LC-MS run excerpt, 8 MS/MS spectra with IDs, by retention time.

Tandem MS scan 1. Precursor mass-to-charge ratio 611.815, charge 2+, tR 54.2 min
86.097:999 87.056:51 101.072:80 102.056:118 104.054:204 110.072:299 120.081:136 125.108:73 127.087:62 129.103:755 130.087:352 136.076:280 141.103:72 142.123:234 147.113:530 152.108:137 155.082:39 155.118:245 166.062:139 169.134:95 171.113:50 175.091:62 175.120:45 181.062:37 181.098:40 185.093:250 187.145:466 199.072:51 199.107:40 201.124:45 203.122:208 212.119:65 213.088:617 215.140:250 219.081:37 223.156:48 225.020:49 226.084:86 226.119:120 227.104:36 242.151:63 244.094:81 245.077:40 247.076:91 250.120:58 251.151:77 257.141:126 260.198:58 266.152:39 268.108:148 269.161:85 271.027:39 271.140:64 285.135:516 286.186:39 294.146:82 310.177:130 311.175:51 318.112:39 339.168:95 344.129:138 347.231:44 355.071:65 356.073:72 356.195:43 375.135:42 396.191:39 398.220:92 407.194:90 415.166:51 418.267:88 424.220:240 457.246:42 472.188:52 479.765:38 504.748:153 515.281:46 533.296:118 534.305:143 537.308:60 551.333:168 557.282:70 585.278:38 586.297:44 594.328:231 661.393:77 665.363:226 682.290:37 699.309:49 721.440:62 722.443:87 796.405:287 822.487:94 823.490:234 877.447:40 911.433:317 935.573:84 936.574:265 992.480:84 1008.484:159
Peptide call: LTPDMAGINYK - 0.99
Theoretical neutral mass: 1221.6064 Da
Residues the ladder does not order: L1-T2
Annotation:
| m/z | ion |
|---|---|
| 147.113 | y1 |
| 310.177 | y2 |
| 424.220 | y3 |
| 537.308 | y4 |
| 594.328 | y5 |
| 665.363 | y6 |
| 796.405 | y7 |
| 911.433 | y8 |
| 1008.484 | y9 |
| 504.748 | y9++ |
| 215.140 | b2 |
| 129.103 | y1-H2O |
| 130.087 | y1-NH3 |
| 407.194 | y3-NH3 |
| 187.145 | a2 |
| 242.151 | internal AGI |
| 318.112 | internal DMA |
| 344.129 | internal PDM |
| 356.195 | internal AGIN |
| 375.135 | internal DMAG |
| 415.166 | internal PDMA |
| 472.188 | internal PDMAG |
| 86.097 | imm(L/I) |
| 87.056 | imm(N) |
| 104.054 | imm(M) |
| 136.076 | imm(Y) |

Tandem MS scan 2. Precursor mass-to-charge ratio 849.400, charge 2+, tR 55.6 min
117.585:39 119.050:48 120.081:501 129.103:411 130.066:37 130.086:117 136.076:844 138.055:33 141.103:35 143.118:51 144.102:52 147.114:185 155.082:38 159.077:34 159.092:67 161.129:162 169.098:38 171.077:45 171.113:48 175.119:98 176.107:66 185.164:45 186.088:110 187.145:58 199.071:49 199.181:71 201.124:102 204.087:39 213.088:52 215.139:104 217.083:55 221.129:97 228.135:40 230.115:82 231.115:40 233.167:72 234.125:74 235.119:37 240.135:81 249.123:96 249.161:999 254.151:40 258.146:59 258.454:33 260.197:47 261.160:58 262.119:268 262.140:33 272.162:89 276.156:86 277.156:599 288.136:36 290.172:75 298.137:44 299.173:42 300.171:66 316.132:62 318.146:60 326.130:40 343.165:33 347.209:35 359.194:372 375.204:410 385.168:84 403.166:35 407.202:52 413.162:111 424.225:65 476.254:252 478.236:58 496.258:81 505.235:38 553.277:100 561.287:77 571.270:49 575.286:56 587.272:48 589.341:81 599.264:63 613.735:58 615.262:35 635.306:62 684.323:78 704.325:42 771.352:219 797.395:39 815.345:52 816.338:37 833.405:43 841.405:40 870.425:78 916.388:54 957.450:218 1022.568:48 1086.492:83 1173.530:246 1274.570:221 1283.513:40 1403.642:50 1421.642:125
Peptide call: YLFTSESVSMGHPDK - 0.99
Theoretical neutral mass: 1696.7767 Da
Residues the ladder does not order: Y1-L2
Annotation:
| m/z | ion |
|---|---|
| 147.114 | y1 |
| 262.140 | y2 |
| 359.194 | y3 |
| 496.258 | y4 |
| 553.277 | y5 |
| 684.323 | y6 |
| 771.352 | y7 |
| 870.425 | y8 |
| 957.450 | y9 |
| 1086.492 | y10 |
| 1173.530 | y11 |
| 587.272 | y11++ |
| 1274.570 | y12 |
| 1421.642 | y13 |
| 277.156 | b2 |
| 424.225 | b3 |
| 129.103 | y1-H2O |
| 130.086 | y1-NH3 |
| 478.236 | y4-H2O |
| 1403.642 | y13-H2O |
| 249.161 | a2 |
| 199.071 | internal SE-H2O |
| 213.088 | internal PD |
| 217.083 | internal SE |
| 221.129 | internal FT-CO |
| 231.115 | internal FT-H2O |
| 233.167 | internal LF-CO |
| 235.119 | internal HP |
| 249.123 | internal FT |
| 261.160 | internal LF |
| 326.130 | internal MGH |
| 413.162 | internal SMGH |
| 120.081 | imm(F) |
| 136.076 | imm(Y) |

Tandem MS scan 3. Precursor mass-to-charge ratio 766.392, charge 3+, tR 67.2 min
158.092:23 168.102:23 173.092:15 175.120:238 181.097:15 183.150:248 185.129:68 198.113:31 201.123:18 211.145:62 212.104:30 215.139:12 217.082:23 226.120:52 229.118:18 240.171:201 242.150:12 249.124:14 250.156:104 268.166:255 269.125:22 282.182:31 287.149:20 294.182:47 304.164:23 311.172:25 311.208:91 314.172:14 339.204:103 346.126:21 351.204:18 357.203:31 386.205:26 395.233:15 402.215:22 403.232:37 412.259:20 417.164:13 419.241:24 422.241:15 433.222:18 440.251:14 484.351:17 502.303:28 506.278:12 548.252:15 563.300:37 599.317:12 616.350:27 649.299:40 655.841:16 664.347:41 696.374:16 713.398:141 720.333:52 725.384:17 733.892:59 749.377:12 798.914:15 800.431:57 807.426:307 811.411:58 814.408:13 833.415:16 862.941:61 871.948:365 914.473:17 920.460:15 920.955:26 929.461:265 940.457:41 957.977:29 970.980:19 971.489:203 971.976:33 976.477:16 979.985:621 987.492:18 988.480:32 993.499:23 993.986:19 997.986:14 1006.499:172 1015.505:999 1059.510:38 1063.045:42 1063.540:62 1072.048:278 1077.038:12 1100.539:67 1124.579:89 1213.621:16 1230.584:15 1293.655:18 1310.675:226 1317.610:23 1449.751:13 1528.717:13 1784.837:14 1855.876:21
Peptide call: GPIATDEFRPIEGNSPNVVER - 0.99
Theoretical neutral mass: 2296.1448 Da
Protein's organism: Kuenenia stuttgartiensis
Residues the ladder does not order: G1-P2, P16-N17
Annotation:
| m/z | ion |
|---|---|
| 175.120 | y1 |
| 304.164 | y2 |
| 403.232 | y3 |
| 502.303 | y4 |
| 713.398 | y6 |
| 357.203 | y6++ |
| 800.431 | y7 |
| 914.473 | y8 |
| 971.489 | y9 |
| 1100.539 | y10 |
| 1213.621 | y11 |
| 1310.675 | y12 |
| 655.841 | y12++ |
| 733.892 | y13++ |
| 807.426 | y14++ |
| 871.948 | y15++ |
| 929.461 | y16++ |
| 979.985 | y17++ |
| 1015.505 | y18++ |
| 1072.048 | y19++ |
| 268.166 | b3 |
| 339.204 | b4 |
| 440.251 | b5 |
| 987.492 | b9 |
| 599.317 | b11++ |
| 749.377 | b14++ |
| 158.092 | y1-NH3 |
| 386.205 | y3-NH3 |
| 696.374 | y6-NH3 |
| 1293.655 | y12-NH3 |
| 1449.751 | y13-NH3 |
| 725.384 | y13-NH3++ |
| 798.914 | y14-NH3++ |
| 862.941 | y15-H2O++ |
| 920.460 | y16-H2O++ |
| 920.955 | y16-NH3++ |
| 970.980 | y17-H2O++ |
| 1006.499 | y18-H2O++ |
| 1063.045 | y19-H2O++ |
| 1063.540 | y19-NH3++ |
| 250.156 | b3-H2O |
| 422.241 | b5-H2O |
| 240.171 | a3 |
| 311.208 | a4 |
| 412.259 | a5 |
| 173.092 | internal AT |
| 183.150 | internal PI-CO |
| 185.129 | internal IA |
| 201.123 | internal VE-CO |
| 211.145 | internal PI |
| 212.104 | internal PN |
| 217.082 | internal TD |
| 229.118 | internal VE |
| 282.182 | internal PIA |
| 311.172 | internal PNV |
| 346.126 | internal TDE |
| 417.164 | internal ATDE |
| 433.222 | internal EFR |
| 548.252 | internal DEFR |

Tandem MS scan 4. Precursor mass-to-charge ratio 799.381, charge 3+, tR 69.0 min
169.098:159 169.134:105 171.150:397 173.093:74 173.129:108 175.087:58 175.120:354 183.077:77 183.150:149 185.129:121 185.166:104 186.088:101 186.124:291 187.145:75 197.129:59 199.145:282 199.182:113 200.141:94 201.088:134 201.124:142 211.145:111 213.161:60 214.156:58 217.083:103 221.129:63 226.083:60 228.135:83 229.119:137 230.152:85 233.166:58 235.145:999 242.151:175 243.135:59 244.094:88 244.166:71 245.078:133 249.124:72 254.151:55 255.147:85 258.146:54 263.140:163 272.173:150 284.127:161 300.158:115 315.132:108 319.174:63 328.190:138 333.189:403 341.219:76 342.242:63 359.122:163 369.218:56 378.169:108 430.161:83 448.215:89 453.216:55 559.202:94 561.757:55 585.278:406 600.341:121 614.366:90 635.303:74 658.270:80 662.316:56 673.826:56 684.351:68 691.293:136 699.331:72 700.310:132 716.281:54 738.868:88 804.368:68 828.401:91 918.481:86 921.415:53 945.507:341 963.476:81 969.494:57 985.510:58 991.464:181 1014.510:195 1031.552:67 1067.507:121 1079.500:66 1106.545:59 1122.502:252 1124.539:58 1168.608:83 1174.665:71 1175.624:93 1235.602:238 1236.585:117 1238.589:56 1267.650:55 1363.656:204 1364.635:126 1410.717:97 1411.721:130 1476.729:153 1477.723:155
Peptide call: YVDENAEVIQIMYKDHDTGR - 0.99
Theoretical neutral mass: 2395.1114 Da
Protein's organism: Kuenenia stuttgartiensis
Residues the ladder does not order: Y1-V2, E4-V8, T18-G19
Annotation:
| m/z | ion |
|---|---|
| 175.120 | y1 |
| 333.189 | y3 |
| 448.215 | y4 |
| 585.278 | y5 |
| 700.310 | y6 |
| 828.401 | y7 |
| 991.464 | y8 |
| 1122.502 | y9 |
| 561.757 | y9++ |
| 1235.602 | y10 |
| 1363.656 | y11 |
| 1476.729 | y12 |
| 738.868 | y12++ |
| 1067.507 | y18++ |
| 263.140 | b2 |
| 378.169 | b3 |
| 673.826 | y11-NH3++ |
| 235.145 | a2 |
| 300.158 | internal AEV |
| 315.132 | internal ENA |
| 341.219 | internal VIQ |
| 359.122 | internal DEN |
| 430.161 | internal DENA |
| 1477.723 | y12 13C |

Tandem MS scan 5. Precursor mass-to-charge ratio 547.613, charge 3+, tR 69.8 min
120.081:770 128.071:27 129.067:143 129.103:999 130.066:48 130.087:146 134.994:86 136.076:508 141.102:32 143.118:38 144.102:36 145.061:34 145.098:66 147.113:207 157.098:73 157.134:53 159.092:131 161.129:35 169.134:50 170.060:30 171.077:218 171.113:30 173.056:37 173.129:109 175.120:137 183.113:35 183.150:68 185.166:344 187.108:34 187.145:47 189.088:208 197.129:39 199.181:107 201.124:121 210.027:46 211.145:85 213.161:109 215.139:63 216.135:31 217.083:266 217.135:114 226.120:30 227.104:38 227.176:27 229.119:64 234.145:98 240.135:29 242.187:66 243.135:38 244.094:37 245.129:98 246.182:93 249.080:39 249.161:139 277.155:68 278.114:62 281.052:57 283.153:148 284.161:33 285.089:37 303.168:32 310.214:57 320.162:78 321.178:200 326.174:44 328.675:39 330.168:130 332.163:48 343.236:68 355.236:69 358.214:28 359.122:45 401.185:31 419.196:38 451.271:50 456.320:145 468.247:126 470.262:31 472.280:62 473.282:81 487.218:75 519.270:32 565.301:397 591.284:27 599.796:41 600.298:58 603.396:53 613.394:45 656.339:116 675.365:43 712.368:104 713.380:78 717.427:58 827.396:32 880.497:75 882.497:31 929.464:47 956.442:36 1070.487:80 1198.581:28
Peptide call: TDLLKNEDFPFSSK - 0.99
Theoretical neutral mass: 1639.8094 Da
Protein's organism: Kuenenia stuttgartiensis
Residues the ladder does not order: T1-D2
Annotation:
| m/z | ion |
|---|---|
| 147.113 | y1 |
| 234.145 | y2 |
| 321.178 | y3 |
| 468.247 | y4 |
| 565.301 | y5 |
| 283.153 | y5++ |
| 712.368 | y6 |
| 827.396 | y7 |
| 956.442 | y8 |
| 1070.487 | y9 |
| 1198.581 | y10 |
| 599.796 | y10++ |
| 656.339 | y11++ |
| 217.083 | b2 |
| 330.168 | b3 |
| 929.464 | b8 |
| 129.103 | y1-H2O |
| 130.087 | y1-NH3 |
| 216.135 | y2-H2O |
| 303.168 | y3-H2O |
| 591.284 | y10-NH3++ |
| 189.088 | a2 |
| 332.163 | internal PFS |
| 359.122 | internal NED |
| 419.196 | internal PFSS |
| 487.218 | internal KNED |
| 120.081 | imm(F) |
| 600.298 | y10++ 13C |

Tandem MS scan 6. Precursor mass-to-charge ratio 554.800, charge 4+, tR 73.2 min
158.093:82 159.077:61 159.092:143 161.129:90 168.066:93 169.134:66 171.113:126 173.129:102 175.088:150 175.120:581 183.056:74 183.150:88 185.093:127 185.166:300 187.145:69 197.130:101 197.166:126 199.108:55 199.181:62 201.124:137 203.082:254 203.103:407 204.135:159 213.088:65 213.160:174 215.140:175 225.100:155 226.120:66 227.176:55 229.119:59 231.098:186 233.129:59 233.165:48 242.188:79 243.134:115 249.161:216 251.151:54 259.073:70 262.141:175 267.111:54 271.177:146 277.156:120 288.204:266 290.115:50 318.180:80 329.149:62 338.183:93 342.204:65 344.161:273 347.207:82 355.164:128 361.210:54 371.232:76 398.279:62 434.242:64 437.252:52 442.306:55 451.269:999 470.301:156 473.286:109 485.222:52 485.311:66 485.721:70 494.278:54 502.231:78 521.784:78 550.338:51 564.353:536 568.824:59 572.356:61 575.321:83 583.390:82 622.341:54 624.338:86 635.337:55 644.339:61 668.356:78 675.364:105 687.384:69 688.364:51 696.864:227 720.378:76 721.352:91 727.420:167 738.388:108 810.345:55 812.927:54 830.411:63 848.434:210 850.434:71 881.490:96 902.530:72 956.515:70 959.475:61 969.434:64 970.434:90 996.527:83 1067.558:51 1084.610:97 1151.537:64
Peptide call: KIEVLTVDNHADGPYIYLR - 0.99
Theoretical neutral mass: 2215.1637 Da
Protein's organism: Kuenenia stuttgartiensis
Residues the ladder does not order: K1-I2, T6-H10
Annotation:
| m/z | ion |
|---|---|
| 175.120 | y1 |
| 288.204 | y2 |
| 451.269 | y3 |
| 564.353 | y4 |
| 727.420 | y5 |
| 881.490 | y7 |
| 996.527 | y8 |
| 1067.558 | y9 |
| 242.188 | b2 |
| 371.232 | b3 |
| 470.301 | b4 |
| 583.390 | b5 |
| 575.321 | b10++ |
| 668.356 | b12++ |
| 696.864 | b13++ |
| 158.093 | y1-NH3 |
| 271.177 | y2-NH3 |
| 434.242 | y3-NH3 |
| 442.306 | a4 |
| 329.149 | internal VDN |
| 342.204 | internal IEV |

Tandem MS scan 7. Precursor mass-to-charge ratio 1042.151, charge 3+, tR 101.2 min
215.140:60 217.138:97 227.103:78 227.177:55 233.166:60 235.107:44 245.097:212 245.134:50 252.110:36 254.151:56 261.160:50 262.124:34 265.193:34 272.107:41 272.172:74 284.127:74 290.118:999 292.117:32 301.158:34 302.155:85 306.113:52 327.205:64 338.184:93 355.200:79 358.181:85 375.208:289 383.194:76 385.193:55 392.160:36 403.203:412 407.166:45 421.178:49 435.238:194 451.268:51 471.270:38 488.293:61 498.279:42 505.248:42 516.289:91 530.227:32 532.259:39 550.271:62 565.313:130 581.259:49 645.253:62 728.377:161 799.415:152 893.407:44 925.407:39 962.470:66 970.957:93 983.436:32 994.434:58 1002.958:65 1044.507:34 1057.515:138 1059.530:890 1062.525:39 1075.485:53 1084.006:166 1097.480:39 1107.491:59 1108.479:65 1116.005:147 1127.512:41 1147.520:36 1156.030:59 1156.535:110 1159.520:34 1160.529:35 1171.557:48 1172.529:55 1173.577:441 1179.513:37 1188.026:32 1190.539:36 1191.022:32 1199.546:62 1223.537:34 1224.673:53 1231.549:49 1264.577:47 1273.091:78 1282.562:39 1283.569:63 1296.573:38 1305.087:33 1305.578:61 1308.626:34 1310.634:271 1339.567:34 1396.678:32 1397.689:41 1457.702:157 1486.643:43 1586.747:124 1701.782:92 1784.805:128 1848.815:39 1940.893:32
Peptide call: TGMIIFSGSPEGVM(+15.99)DEFHNPYAYNLYR - 0.99
Theoretical neutral mass: 3123.4106 Da
Protein's organism: Kuenenia stuttgartiensis
Residues the ladder does not order: T1-M3, P10-E11, G12-V13, Y26-R27
Annotation:
| m/z | ion |
|---|---|
| 338.184 | y2 |
| 451.268 | y3 |
| 565.313 | y4 |
| 728.377 | y5 |
| 799.415 | y6 |
| 962.470 | y7 |
| 1059.530 | y8 |
| 1173.577 | y9 |
| 1310.634 | y10 |
| 1457.702 | y11 |
| 1586.747 | y12 |
| 1701.782 | y13 |
| 1848.815 | y14 |
| 1002.958 | y16++ |
| 1116.005 | y18++ |
| 1159.520 | y19++ |
| 1188.026 | y20++ |
| 1231.549 | y21++ |
| 1305.087 | y22++ |
| 290.118 | b3 |
| 403.203 | b4 |
| 516.289 | b5 |
| 1784.805 | y14-CH4SO |
| 1940.893 | y16-CH4SO |
| 970.957 | y16-CH4SO++ |
| 994.434 | y16-NH3++ |
| 1084.006 | y18-CH4SO++ |
| 1107.491 | y18-NH3++ |
| 1156.030 | y20-CH4SO++ |
| 1179.513 | y20-NH3++ |
| 1199.546 | y21-CH4SO++ |
| 1296.573 | y22-NH3++ |
| 272.107 | b3-H2O |
| 385.193 | b4-H2O |
| 498.279 | b5-H2O |
| 262.124 | a3 |
| 375.208 | a4 |
| 488.293 | a5 |
| 217.138 | internal MI-CO |
| 227.103 | internal PE |
| 227.177 | internal II |
| 233.166 | internal IF-CO |
| 245.134 | internal MI |
| 252.110 | internal HN |
| 261.160 | internal IF |
| 284.127 | internal PEG |
| 302.155 | internal GMI |
| 383.194 | internal PEGV |
| 1156.535 | y20-CH4SO++ 13C |
| 1305.578 | y22++ 13C |

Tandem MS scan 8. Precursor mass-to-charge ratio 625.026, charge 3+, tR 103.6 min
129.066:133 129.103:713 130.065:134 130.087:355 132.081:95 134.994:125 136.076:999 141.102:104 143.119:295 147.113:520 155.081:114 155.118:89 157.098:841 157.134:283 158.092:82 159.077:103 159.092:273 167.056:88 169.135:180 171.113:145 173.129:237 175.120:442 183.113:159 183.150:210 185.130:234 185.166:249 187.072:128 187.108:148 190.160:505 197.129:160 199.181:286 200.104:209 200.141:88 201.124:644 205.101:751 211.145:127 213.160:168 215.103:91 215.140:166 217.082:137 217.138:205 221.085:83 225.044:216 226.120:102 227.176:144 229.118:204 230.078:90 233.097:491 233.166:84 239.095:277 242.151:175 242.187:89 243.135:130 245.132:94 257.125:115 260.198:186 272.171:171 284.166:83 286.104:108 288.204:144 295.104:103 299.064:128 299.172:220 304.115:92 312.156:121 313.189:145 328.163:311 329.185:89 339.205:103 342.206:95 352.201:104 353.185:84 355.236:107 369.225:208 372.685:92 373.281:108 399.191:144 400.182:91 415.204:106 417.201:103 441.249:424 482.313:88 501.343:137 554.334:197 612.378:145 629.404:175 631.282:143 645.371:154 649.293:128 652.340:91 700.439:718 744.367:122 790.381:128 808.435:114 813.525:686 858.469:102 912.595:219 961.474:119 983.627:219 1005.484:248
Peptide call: TMLSESLQAVIAQQLIK - 0.99
Theoretical neutral mass: 1872.0390 Da
Protein's organism: Kuenenia stuttgartiensis
Residues the ladder does not order: T1-M2, L3-S6, L7-Q8
Annotation:
| m/z | ion |
|---|---|
| 147.113 | y1 |
| 260.198 | y2 |
| 373.281 | y3 |
| 501.343 | y4 |
| 629.404 | y5 |
| 700.439 | y6 |
| 813.525 | y7 |
| 912.595 | y8 |
| 983.627 | y9 |
| 233.097 | b2 |
| 649.293 | b6 |
| 961.474 | b9 |
| 129.103 | y1-H2O |
| 130.087 | y1-NH3 |
| 242.187 | y2-H2O |
| 612.378 | y5-NH3 |
| 342.206 | y6-NH3++ |
| 415.204 | b4-H2O |
| 631.282 | b6-H2O |
| 744.367 | b7-H2O |
| 205.101 | a2 |
| 286.104 | internal SES-H2O |
| 299.172 | internal QAV |
| 304.115 | internal SES |
| 313.189 | internal LQA |
| 328.163 | internal AQQ |
| 329.185 | internal SLQ |
| 355.236 | internal QLI |
| 417.201 | internal LSES |
| 441.249 | internal IAQQ |

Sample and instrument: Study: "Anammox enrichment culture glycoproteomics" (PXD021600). Species listed for the study: Candidatus Kuenenia stuttgartensis and Candidatus Brocadia sapporoensis. The protease here was trypsin. Spectra from Q Exactive, fragmentation method HCD.